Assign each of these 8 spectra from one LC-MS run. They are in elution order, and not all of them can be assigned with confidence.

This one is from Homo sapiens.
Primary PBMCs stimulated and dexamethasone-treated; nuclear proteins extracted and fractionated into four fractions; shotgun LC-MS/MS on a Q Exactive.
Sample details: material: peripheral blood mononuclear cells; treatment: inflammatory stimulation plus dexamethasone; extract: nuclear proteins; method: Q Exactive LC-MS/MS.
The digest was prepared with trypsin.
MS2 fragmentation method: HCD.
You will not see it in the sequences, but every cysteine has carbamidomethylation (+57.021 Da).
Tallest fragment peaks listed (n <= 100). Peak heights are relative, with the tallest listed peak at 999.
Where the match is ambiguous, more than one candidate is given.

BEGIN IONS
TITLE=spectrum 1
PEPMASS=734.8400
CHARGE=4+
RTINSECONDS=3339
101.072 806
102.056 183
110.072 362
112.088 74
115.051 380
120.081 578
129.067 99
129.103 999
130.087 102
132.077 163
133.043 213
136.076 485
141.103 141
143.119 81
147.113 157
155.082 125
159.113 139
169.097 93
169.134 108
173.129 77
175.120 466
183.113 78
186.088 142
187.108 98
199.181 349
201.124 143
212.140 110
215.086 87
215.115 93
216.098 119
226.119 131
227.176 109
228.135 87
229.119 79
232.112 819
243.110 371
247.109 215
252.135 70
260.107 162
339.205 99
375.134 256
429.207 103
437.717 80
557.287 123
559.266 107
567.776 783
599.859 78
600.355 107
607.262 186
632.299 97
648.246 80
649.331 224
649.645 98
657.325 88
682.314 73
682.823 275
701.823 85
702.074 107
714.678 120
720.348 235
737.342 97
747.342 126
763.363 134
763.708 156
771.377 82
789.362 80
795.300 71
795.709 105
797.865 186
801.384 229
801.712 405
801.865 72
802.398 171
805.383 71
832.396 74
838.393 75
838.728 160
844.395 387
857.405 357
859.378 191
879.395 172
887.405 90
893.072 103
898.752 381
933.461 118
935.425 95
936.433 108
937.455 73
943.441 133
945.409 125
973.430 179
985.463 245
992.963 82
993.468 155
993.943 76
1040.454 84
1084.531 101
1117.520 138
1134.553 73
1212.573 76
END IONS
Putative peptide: GGQYENFRVQYTETEPYHNYRER
Probability: 0.99
Protein: Zinc finger CCCH domain-containing protein 18 (ZC3H18, Q86VM9)
Ions assigned:
- imm. Q, 101.072
- imm. E, 102.056
- imm. H, 110.072
- imm. R-NH3, 112.088
- b2, 115.051
- imm. F, 120.081
- imm. Y, 136.076
- y1, 175.120
- a3, 215.115
- b3, 243.110
- y6-NH3++, 429.207
- y6++, 437.717
- y8-NH3++, 559.266
- y8++, 567.776
- y9++, 632.299
- y10++, 682.823
- y5-NH3, 720.348
- y11++, 747.342
- y17+++, 763.363
- y12-NH3++, 789.362
- y12++, 797.865
- y18+++, 801.384
- y18+++ 13C, 801.712
- y19+++, 844.395
- y6-NH3, 857.405
- y13++, 879.395
- y20+++, 898.752
- y14++, 943.441
- y15++, 992.963
- y15++ 13C, 993.468
- y8-NH3, 1117.520
- y8, 1134.553

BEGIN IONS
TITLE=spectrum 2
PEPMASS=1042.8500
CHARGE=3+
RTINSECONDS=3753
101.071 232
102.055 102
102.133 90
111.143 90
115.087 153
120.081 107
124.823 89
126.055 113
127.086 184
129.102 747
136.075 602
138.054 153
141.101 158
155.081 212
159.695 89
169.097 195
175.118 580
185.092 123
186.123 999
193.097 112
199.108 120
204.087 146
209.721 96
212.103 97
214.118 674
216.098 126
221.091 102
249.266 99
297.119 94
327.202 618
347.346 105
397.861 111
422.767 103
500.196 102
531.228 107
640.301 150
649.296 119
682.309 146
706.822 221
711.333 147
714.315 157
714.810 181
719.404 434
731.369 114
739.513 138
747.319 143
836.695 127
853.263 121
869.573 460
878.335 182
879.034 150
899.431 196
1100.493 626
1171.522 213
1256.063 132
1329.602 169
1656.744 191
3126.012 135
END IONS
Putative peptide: NVLLNSLQKEDKSPETGTAGGSSTASYSAGR selected as M+1
Probability: 0.85
Protein: Biorientation of chromosomes in cell division protein 1-like 1 (BOD1L1, Q8NFC6)
Ions assigned:
- imm. Q, 101.071
- imm. E, 102.055
- imm. Y, 136.075
- y1, 175.118
- internal SP, 185.092
- a2, 186.123
- b2, 214.118
- internal SAG, 216.098
- b3, 327.202
- y6, 640.301
- y16-H2O++, 706.822
- y7, 711.333
- y9, 899.431
- y12, 1100.493
- y13, 1171.522
- y15, 1329.602
- y18, 1656.744

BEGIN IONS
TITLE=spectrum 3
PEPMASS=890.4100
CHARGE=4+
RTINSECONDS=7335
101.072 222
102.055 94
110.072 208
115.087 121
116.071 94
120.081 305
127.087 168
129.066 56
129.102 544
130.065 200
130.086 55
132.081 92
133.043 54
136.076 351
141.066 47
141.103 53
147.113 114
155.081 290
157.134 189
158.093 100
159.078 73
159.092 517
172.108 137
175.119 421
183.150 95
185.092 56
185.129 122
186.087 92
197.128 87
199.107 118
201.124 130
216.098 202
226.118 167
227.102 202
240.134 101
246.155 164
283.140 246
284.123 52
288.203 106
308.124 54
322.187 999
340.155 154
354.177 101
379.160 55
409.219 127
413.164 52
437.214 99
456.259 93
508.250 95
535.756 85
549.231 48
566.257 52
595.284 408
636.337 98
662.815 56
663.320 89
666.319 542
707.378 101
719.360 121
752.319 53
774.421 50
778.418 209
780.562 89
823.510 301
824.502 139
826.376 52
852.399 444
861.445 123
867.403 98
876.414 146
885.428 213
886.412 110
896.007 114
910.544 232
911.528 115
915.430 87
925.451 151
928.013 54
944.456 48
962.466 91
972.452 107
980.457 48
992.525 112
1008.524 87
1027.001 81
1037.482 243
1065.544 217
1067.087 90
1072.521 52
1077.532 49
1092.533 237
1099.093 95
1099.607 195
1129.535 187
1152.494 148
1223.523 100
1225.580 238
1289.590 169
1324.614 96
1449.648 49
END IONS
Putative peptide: KDRWEEAGPPSALSSSAPGQ[Deamidated]GPEADGQWASADFR
Probability: 0.70
Other contenders: KDRWEEAGPPSALSSSAPGQGPEADGQWASADFR selected as M+1 0.30
Either deamidation, or the instrument picked a heavier isotope.
Protein: Death-inducer obliterator 1 (DIDO1, Q9BTC0)
Ions assigned under the best match:
- imm. Q, 101.072
- imm. E, 102.055
- imm. F, 120.081
- y1-NH3, 158.093
- imm. W, 159.092
- y1, 175.119
- b2-H2O, 226.118
- b2-NH3, 227.102
- internal PGQ[Deamidated], 284.123
- y2, 322.187
- internal Q[Deamidated]GPE, 413.164
- y3, 437.214
- y4, 508.250
- y5, 595.284
- b12++, 662.815
- b12++ 13C, 663.320
- y6, 666.319
- b13++, 719.360
- b6-H2O, 826.376
- y7, 852.399
- b17-H2O++, 876.414
- b17++, 885.428
- b7, 915.430
- b18-NH3++, 925.451
- a8, 944.456
- b19++, 962.466
- b8, 972.452
- y8, 980.457
- y9, 1037.482
- y10, 1152.494
- b12, 1324.614
- y13, 1449.648

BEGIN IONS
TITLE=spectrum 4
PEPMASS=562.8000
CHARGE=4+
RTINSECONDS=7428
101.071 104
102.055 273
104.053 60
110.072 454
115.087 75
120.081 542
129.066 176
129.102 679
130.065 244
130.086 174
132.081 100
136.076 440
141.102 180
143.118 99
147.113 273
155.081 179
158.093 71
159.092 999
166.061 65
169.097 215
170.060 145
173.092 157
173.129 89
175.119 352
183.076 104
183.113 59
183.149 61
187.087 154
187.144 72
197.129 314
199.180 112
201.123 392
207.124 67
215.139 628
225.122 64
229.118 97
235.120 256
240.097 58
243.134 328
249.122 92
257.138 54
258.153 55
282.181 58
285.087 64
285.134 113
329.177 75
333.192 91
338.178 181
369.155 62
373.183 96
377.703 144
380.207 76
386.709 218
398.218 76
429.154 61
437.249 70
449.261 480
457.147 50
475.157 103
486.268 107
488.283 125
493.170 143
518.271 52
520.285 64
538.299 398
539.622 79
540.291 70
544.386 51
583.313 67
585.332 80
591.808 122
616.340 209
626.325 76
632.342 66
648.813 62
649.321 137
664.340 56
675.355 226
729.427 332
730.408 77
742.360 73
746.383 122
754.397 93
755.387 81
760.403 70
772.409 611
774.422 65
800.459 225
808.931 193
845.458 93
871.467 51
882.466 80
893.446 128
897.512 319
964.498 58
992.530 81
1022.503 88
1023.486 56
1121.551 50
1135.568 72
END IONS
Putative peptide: EILEFPTREVYVPHTVYR
Probability: 0.99
Protein: Dedicator of cytokinesis protein 8 (DOCK8, Q8NF50)
Ions assigned:
- a1, 102.055
- imm. H, 110.072
- imm. F, 120.081
- imm. Y, 136.076
- y1-NH3, 158.093
- y1, 175.119
- a2, 215.139
- b2-H2O, 225.122
- b2, 243.134
- y5-H2O++, 329.177
- y2, 338.178
- y6-H2O++, 377.703
- y6++, 386.709
- y3, 437.249
- internal TREV, 486.268
- y4-H2O, 520.285
- y4, 538.299
- y13+++, 539.622
- y5, 675.355
- internal PTREVY, 746.383
- y6-H2O, 754.397
- y6-NH3, 755.387
- y12++, 760.403
- y6, 772.409
- y13++, 808.931
- y7, 871.467
- y14++, 882.466

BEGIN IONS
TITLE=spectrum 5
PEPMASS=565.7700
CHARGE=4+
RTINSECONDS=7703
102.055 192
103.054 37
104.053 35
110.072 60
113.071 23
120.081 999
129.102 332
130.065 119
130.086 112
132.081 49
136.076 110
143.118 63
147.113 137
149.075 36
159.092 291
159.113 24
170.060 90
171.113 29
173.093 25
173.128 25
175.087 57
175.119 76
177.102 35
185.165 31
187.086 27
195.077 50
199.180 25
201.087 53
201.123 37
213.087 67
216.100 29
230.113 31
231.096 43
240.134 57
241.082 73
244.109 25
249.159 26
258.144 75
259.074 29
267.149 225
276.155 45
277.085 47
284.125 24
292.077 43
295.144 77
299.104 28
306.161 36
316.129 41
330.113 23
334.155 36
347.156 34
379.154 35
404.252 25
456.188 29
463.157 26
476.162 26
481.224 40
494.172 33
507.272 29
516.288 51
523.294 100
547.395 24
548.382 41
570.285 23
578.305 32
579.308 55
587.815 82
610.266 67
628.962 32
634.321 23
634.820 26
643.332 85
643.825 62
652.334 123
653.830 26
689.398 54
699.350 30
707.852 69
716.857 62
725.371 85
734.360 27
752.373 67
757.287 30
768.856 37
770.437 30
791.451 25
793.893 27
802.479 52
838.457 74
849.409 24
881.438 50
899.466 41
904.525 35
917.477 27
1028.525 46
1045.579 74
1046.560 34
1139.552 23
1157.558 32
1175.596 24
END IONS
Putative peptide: FFWEM[Oxidation]AEEEGWIREKEK
Probability: 0.90
Protein: Spectrin beta chain, non-erythrocytic 1 (SPTBN1, Q01082)
Ions assigned:
- imm. E, 102.055
- imm. M, 104.053
- imm. F, 120.081
- y1-H2O, 129.102
- y1-NH3, 130.086
- y1, 147.113
- imm. W, 159.092
- internal AE-CO, 173.093
- internal AE, 201.087
- internal GW, 244.109
- y2-H2O, 258.144
- internal EM[Oxidation]-H2O, 259.074
- y4++, 267.149
- y2, 276.155
- internal EM[Oxidation], 277.085
- b2, 295.144
- internal FW-CO, 306.161
- internal WE, 316.129
- internal FW, 334.155
- y3, 404.252
- b3, 481.224
- y8++, 523.294
- y9-NH3++, 579.308
- y9++, 587.815
- b4, 610.266
- y10-H2O++, 643.332
- y10-NH3++, 643.825
- y10++, 652.334
- y5, 689.398
- y11-H2O++, 707.852
- y11++, 716.857
- y12++, 752.373
- y6, 802.479
- y8, 1045.579

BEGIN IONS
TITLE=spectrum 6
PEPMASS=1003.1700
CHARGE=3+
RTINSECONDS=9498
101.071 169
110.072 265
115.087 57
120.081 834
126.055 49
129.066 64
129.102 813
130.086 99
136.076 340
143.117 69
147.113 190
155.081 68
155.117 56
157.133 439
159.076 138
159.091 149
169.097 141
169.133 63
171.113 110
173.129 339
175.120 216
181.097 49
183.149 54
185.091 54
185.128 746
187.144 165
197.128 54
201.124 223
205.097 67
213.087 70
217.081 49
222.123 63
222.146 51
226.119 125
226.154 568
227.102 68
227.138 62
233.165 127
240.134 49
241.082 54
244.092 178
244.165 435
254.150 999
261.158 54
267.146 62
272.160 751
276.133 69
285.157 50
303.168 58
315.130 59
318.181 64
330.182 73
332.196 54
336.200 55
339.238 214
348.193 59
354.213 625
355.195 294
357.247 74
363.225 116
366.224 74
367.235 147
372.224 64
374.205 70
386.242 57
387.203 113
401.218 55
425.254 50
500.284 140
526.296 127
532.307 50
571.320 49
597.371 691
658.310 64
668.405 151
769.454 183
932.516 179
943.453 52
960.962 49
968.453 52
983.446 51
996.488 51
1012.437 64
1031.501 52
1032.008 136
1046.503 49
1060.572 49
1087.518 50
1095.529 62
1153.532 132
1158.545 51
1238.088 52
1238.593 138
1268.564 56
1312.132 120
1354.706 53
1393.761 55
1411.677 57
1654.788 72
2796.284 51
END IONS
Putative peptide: LASLFGLDQAAAGHGN[Deamidated]EFFQYTAPKQPK
Probability: 0.98
Protein: FK506-binding protein 15 (FKBP15, Q5T1M5)
Ions assigned:
- imm. Q, 101.071
- imm. H, 110.072
- imm. F, 120.081
- internal AG, 129.066
- y1-H2O, 129.102
- y1-NH3, 130.086
- imm. Y, 136.076
- internal GL-CO, 143.117
- y1, 147.113
- a2, 157.133
- internal AS, 159.076
- internal AP, 169.097
- internal GL, 171.113
- internal SL-CO, 173.129
- b2, 185.128
- internal SL, 201.124
- internal FG, 205.097
- internal QP, 226.119
- y2-H2O, 226.154
- y2-NH3, 227.138
- internal LF-CO, 233.165
- internal DQ, 244.092
- y2, 244.165
- b3-H2O, 254.150
- internal LF, 261.158
- b3, 272.160
- internal FQ, 276.133
- internal DQA, 315.130
- internal LFG, 318.181
- internal SLF-H2O, 330.182
- internal SLF, 348.193
- y3-H2O, 354.213
- y3-NH3, 355.195
- b4-H2O, 367.235
- y3, 372.224
- b5, 532.307
- b6-H2O, 571.320
- y5, 597.371
- y6, 668.405
- y7, 769.454
- y8, 932.516
- y17++, 960.962
- y18++, 996.488
- y19++, 1032.008
- y9, 1060.572
- y20-NH3++, 1087.518
- y21++, 1153.532
- y23++, 1238.593
- y24++, 1312.132
- y11, 1354.706

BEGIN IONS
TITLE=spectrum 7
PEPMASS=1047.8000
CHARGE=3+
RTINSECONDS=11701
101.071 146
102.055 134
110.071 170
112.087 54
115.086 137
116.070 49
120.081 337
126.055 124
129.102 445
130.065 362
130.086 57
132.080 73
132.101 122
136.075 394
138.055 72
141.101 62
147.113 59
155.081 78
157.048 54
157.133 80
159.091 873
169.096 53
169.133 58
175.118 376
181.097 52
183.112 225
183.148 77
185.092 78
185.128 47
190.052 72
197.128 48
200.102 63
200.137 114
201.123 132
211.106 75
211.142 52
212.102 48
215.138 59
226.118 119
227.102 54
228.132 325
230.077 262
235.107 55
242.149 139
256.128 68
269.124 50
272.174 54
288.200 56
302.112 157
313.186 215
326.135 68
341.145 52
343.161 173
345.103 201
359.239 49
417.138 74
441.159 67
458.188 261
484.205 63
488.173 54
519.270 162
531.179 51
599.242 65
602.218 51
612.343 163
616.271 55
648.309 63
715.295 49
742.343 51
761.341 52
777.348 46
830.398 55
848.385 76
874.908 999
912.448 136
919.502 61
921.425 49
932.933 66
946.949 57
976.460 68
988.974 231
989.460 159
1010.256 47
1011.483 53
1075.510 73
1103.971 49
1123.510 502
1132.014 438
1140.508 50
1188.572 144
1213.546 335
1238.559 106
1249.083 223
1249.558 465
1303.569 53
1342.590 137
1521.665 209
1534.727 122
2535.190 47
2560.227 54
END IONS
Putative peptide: LNDDWAYGNDLDARPWDFQAEECALR selected as M+1
Probability: 0.90
Protein: Striatin-interacting protein 1 (STRIP1, Q5VSL9)
Ions assigned:
- imm. Q, 101.071
- imm. E, 102.055
- imm. R-NH3, 112.087
- imm. F, 120.081
- imm. Y, 136.075
- internal AL-CO, 157.133
- imm. W, 159.091
- y1, 175.118
- internal AL, 185.128
- internal QA, 200.102
- a2, 200.137
- b2-NH3, 211.106
- b2, 228.132
- internal ND, 230.077
- internal AY, 235.107
- y2, 288.200
- internal DW, 302.112
- b3-NH3, 326.135
- b3, 343.161
- internal NDD, 345.103
- y3, 359.239
- internal DDW, 417.138
- b4-NH3, 441.159
- b4, 458.188
- internal DDWA, 488.173
- y4, 519.270
- internal NDDW, 531.179
- y5, 648.309
- b6, 715.295
- y12++, 761.341
- y6, 777.348
- y7-H2O, 830.398
- y7, 848.385
- y14++, 874.908
- y8, 976.460
- y16++, 988.974
- y9, 1123.510
- y19++, 1132.014
- y20++, 1213.546
- y10, 1238.559
- y21++, 1249.083
- y12, 1521.665

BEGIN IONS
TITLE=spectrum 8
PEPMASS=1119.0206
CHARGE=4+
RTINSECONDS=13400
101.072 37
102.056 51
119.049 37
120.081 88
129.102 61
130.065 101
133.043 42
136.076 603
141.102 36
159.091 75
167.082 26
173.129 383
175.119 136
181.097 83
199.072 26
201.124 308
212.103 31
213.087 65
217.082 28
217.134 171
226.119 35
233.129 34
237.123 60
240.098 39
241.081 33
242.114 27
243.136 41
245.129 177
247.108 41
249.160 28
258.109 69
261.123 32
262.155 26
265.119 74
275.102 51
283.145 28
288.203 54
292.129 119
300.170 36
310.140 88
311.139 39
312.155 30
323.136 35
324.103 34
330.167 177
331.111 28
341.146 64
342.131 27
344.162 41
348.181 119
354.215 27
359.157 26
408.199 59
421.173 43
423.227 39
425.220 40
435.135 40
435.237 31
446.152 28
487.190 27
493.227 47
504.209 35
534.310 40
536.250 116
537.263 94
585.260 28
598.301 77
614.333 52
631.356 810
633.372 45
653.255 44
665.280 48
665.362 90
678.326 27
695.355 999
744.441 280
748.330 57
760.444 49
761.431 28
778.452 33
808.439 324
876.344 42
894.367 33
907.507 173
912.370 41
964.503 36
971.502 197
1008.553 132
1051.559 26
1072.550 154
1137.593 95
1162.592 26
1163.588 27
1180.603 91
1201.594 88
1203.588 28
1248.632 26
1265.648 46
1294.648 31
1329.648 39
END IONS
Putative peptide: SLEYCSTASIDSENPPDLNKIWSEPFYQETYLPYM[Oxidation]IR
Probability: 0.90
Protein: DNA-dependent protein kinase catalytic subunit (PRKDC, P78527)
Ions assigned:
- imm. Q, 101.072
- imm. E, 102.056
- imm. F, 120.081
- imm. C(cam), 133.043
- imm. Y, 136.076
- imm. W, 159.091
- a2, 173.129
- y1, 175.119
- internal SE-H2O, 199.072
- b2, 201.124
- internal NP, 212.103
- internal PD, 213.087
- internal SE, 217.082
- internal PF-CO, 217.134
- internal PY-CO, 233.129
- internal TY-CO, 237.123
- internal QE-H2O, 240.098
- internal LE, 243.136
- internal PF, 245.129
- internal TY-H2O, 247.108
- internal QE, 258.109
- internal PY, 261.123
- internal TY, 265.119
- internal FY-CO, 283.145
- y2, 288.203
- internal YQ, 292.129
- internal IW, 300.170
- internal PPD, 310.140
- internal FY, 311.139
- b3-H2O, 312.155
- internal ENP-H2O, 323.136
- internal YC, 324.103
- b3, 330.167
- internal ENP, 341.146
- y5++, 348.181
- internal QET, 359.157
- internal YQE, 421.173
- internal PPDL, 423.227
- y3, 435.237
- internal DSEN, 446.152
- b4, 493.227
- internal PFYQ, 536.250
- internal PPDLN, 537.263
- y4, 598.301
- y5-CH4SO, 631.356
- b5, 653.255
- internal PPDLNK, 665.362
- y5-NH3, 678.326
- y5, 695.355
- y6-CH4SO, 744.441
- y6, 808.439
- b8-H2O, 894.367
- y7-CH4SO, 907.507
- b8, 912.370
- y7, 971.502
- y8-CH4SO, 1008.553
- y8, 1072.550
- y9-CH4SO, 1137.593
- y9, 1201.594
- y10-CH4SO, 1265.648
- y10, 1329.648